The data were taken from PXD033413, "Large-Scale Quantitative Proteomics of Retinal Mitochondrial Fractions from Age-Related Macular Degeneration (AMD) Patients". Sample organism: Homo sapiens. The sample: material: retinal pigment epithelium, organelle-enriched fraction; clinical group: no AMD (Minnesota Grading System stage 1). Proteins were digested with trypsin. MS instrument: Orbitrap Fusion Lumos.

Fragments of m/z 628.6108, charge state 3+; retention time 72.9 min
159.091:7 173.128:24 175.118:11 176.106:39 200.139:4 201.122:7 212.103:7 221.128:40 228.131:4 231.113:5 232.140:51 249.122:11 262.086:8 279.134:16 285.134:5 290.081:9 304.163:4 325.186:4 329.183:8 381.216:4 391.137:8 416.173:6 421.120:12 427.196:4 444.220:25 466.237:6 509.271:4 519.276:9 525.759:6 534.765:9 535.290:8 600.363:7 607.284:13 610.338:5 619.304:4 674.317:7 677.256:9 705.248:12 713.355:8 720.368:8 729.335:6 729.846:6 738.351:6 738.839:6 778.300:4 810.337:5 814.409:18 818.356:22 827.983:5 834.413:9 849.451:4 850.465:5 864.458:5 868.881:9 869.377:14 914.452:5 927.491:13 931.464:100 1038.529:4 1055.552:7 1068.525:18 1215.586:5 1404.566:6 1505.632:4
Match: FTC[Carbamidomethyl]EMFHPNIYPDGR
Reliability: 0.99
Chemical formula: C84H118N22O24S2
Error: -1.3 ppm
Intensity explained: 59%
From protein: Ubiquitin-conjugating enzyme E2 G2 (UBE2G2, P60604)
Residues: 73-87
Identified fragments:
y1 175.12
internal-PN 212.10
a2 221.13
b2-H2O 231.11
y2 232.14
b2 249.12
internal-TC[Carbamidomethyl] 262.09
internal-FH 285.13
internal-C[Carbamidomethyl]E 290.08
internal-PNI 325.19
internal-MFH 416.17
internal-C[Carbamidomethyl]EM 421.12
y4-NH3 427.20
y4 444.22
y8++ 466.24
y9-H2O++ 525.76
y9++ 534.77
y5 607.28
y6 720.37
y12-H2O++ 729.34
y13++ 818.36
y7 834.41
y14++ 868.88
y14++ M+1 869.38
y8 931.46
y9 1068.53
y10 1215.59